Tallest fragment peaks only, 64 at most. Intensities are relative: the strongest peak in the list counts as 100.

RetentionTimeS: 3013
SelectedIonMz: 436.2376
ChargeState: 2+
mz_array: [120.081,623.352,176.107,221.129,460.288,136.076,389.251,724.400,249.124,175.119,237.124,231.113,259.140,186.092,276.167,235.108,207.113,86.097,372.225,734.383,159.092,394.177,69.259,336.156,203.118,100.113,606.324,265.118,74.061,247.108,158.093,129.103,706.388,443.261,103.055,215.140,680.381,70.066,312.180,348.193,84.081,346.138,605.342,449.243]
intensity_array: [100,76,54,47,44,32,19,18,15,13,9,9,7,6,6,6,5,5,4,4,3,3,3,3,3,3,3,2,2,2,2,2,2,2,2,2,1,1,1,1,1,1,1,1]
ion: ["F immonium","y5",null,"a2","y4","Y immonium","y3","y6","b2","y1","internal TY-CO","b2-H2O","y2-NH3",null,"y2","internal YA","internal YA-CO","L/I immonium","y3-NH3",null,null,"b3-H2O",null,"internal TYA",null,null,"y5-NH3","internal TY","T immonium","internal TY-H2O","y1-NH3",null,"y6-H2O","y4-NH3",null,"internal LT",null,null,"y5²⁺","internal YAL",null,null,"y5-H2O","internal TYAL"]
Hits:
- FTYALTR (confident, 99%)
Modifications: none
Cleavages seen: 6 of 6
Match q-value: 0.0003
Protein match: Thiol oxidoreductase (PBR_0669, D8DZR2)
Protein positions: 323-329
Protein's organism: Segatella baroniae
Neutral mass: 870.461 Da
Order not fixed by the main ion series: none

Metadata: The biological material was derived from Segatella baroniae B14. Sample details: strain: B14; material: cells; medium: M2-B. Digestion enzyme: trypsin. Spectra from Q Exactive HF, fragmentation method HCD.